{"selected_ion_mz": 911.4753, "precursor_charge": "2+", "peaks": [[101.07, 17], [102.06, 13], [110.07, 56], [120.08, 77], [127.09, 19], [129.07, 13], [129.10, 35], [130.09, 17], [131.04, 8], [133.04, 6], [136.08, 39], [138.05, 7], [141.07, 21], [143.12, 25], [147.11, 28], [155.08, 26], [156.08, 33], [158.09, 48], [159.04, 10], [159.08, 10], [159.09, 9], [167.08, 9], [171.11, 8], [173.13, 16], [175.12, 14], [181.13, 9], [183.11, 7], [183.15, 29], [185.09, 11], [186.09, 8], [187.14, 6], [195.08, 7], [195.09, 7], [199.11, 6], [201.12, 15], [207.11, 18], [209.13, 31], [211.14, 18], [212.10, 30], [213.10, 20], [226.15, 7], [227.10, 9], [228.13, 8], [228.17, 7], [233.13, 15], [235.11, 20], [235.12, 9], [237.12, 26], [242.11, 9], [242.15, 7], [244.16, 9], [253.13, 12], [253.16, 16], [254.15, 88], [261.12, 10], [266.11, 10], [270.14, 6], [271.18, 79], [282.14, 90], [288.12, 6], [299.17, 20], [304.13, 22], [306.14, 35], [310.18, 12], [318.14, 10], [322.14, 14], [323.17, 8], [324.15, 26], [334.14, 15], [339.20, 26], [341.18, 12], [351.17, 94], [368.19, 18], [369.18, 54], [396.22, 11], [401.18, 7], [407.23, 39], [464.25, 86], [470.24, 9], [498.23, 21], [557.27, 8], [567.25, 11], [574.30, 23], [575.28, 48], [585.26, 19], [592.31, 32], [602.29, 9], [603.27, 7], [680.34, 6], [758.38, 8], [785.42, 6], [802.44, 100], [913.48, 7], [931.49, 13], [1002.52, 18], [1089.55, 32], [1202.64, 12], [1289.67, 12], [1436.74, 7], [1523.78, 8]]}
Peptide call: (cam)-QLSFSLSAEPIQGPYK
Posterior probability: 85%
Mods: carbamidomethylation on the N-terminus; Chemical formula: C83H128N20O26; Mass error: +2.8 ppm; Explained intensity: 62%; Bond coverage: 14 of 15; Precursor neutral mass: 1820.936 Da; Residues the ladder does not order: P10-I11
Assignments: 101.07 (imm Q); 102.06 (imm E); 120.08 (imm F); 127.09 (int(GP-CO)); 129.10 (y1-H2O); 130.09 (y1-NH3); 136.08 (imm Y); 141.07 (int(SA-H2O)); 147.11 (y1); 155.08 (int(GP)); 158.09 (a1); 159.08 (int(SA)); 173.13 (int(LS-CO)); 183.11 (int(LS-H2O)); 183.15 (int(PI-CO)); 186.09 (b1); 199.11 (int(EP-CO)); 201.12 (int(LS)); 207.11 (int(SF-CO)); 211.14 (int(PI)); 227.10 (int(EP)); 233.13 (int(PY-CO)); 235.11 (int(SF)); 242.15 (int(IQ)); 261.12 (int(PY)); 271.18 (a2); 282.14 (b2-NH3); 288.12 (int(SAE)); 299.17 (b2); 304.13 (int(SFS-H2O)); 310.18 (y2); 318.14 (int(GPY)); 322.14 (int(SFS)); 339.20 (int(PIQ)); 368.19 (b3-H2O); 369.18 (b3-NH3); 396.22 (int(PIQG)); 407.23 (y3); 464.25 (y4); 575.28 (y5-NH3); 592.31 (y5); 602.29 (b5-H2O); 603.27 (b5-NH3); 785.42 (y7-NH3); 802.44 (y7); 913.48 (y8-H2O); 931.49 (y8); 1002.52 (y9); 1089.55 (y10); 1202.64 (y11); 1289.67 (y12); 1436.74 (y13); 1523.78 (y14)

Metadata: Sample origin: Rattus norvegicus. Proteins were proteolysed with trypsin.